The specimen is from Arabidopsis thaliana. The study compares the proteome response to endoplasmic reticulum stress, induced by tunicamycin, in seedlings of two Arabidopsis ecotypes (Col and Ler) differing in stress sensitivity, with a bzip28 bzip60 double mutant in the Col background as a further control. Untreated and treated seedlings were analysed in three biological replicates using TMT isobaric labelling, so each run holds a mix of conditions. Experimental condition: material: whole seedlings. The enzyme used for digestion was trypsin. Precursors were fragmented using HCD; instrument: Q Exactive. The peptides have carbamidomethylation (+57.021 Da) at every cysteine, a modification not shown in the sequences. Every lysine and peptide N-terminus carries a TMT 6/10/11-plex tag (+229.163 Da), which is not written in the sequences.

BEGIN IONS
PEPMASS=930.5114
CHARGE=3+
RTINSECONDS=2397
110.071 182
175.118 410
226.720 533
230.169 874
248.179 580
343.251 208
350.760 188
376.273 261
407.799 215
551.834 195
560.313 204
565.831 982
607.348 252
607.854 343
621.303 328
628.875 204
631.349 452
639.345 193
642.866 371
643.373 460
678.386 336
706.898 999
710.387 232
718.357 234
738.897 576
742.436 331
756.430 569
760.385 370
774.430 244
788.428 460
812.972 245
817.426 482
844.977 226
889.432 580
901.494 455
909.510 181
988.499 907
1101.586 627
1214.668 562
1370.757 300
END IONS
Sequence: LKPW[Dioxidation]DM[Oxidation]AAGVLIVEEAGGAVTR
ID confidence: very likely, 85%
Mods: dioxidation on W4 and oxidation on M6
Chemical formula: C118[13C]8H207N29[15N]2O37S
Mass error: -2.7 ppm
Bonds covered: 14 of 21
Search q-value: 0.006
Observed mass: 2788.512 Da
Peaks accounted for: 175.118 y_1 +R | 560.313 y_6 | 631.349 y_7 +A | 760.385 y_8 +E | 889.432 y_9 +E | 988.499 y_10 +V | 1101.586 y_11 +I | 1214.668 y_12 +L | 1370.757 y_14 +GV | 343.251 b_1 +L | 350.760 b_2++ +K | 565.831 b_5++ +PW[Dioxidation]D | 639.345 b_6++ +M[Oxidation] | 710.387 b_8++ +AA | 738.897 b_9++ +G | 788.428 b_10++ +V | 844.977 b_11++ +L | 230.169 whole tag